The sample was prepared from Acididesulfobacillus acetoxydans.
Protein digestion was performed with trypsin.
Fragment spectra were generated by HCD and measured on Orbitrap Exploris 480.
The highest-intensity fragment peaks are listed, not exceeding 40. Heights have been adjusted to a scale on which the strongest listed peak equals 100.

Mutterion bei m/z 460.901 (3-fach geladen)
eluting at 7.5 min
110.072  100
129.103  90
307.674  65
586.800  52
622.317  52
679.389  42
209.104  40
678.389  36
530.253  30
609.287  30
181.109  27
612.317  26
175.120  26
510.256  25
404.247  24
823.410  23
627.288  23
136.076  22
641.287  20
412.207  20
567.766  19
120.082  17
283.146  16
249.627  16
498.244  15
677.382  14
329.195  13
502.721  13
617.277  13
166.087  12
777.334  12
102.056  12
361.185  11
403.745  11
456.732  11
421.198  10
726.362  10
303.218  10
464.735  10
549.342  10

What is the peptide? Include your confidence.
HALMAAGDERPGR
How sure: 99%

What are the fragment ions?
imm(H) 110.07 | y5++ 307.67 | y11++ 586.80 | y12++ 622.32 | b2 209.10 | y10++ 530.25 | a2 181.11 | y1 175.12 | y3 329.20 | imm(E) 102.06 | y9++ 464.74

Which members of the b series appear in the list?
b2.